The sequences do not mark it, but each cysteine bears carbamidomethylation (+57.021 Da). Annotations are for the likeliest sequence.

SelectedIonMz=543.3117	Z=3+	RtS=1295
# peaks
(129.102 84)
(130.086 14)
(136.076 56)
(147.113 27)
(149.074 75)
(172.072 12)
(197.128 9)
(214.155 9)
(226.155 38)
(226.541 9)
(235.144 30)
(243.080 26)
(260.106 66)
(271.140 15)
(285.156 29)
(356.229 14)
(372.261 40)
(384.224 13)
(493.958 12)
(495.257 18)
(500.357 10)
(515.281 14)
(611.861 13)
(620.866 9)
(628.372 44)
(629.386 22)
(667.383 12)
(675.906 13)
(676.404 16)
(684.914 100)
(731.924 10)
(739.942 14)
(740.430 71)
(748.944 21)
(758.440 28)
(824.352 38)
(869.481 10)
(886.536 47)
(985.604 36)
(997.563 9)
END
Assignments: 129.102 -> y1-H2O, 130.086 -> y1-NH3, 147.113 -> y1, 172.072 -> internal GN, 226.155 -> internal KP, 243.080 -> b2-NH3, 260.106 -> b2, 271.140 -> internal GNV, 285.156 -> internal LGN, 372.261 -> y3, 384.224 -> internal LGNV, 500.357 -> y4, 515.281 -> internal KEEK, 628.372 -> y11++, 675.906 -> y12-H2O++, 676.404 -> y12-NH3++, 684.914 -> y12++, 739.942 -> y13-H2O++, 740.430 -> y6-H2O, 748.944 -> y13++, 758.440 -> y6, 886.536 -> y7, 985.604 -> y8
Interpretation: MQLGNVVKEEKPKK - confident, 99%
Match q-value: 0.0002 | Species: Fervidobacterium pennivorans | Observed mass: 1626.913 Da

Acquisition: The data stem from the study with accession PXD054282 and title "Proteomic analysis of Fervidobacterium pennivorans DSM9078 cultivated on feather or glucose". The origin of the sample is Fervidobacterium pennivorans DSM 9078. Conditions of this sample: strain: DSM 9078; genome: CP003260. Protein cleavage by trypsin. Which instrument? Orbitrap Exploris 480.